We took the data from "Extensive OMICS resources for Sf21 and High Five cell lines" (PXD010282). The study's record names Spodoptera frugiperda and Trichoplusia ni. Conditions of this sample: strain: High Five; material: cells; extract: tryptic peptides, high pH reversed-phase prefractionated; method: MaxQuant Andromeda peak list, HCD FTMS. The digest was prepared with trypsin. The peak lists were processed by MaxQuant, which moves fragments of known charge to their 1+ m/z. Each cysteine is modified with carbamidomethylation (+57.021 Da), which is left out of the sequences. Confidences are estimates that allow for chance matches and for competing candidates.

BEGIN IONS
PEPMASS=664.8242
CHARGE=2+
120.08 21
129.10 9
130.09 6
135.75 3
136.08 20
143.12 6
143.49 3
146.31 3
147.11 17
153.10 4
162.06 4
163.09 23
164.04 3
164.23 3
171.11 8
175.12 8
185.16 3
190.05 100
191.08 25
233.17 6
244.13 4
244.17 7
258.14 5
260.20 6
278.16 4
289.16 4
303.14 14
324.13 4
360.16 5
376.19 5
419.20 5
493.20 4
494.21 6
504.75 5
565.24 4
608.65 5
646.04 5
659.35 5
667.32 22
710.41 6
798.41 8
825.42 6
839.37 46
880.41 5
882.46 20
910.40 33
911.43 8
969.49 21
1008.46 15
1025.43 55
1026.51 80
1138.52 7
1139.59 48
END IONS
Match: [+42.0106]-M[+15.9949]LGSGDSSYIIK - 0.99
Modified residues: acetylation on the N-terminus and oxidation on M1
Calculated mass: 1327.6330 Da
Error: +0.7 ppm
Measured neutral mass: 1327.634 Da
Order not shown by the fragments: G5-D6, S7-I10
What each peak is: 129.10 (y1-18); 130.09 (y1-17); 136.08 (Y immonium); 143.12 (LG-28 internal); 147.11 (y1); 162.06 (a1); 171.11 (LG internal); 190.05 (b1); 258.14 (LGS internal); 260.20 (y2); 303.14 (b2); 360.16 (b3); 504.75 (y10-18(2+)); 710.41 (y6); 882.46 (y8); 969.49 (y9); 1026.51 (y10); 1139.59 (y11)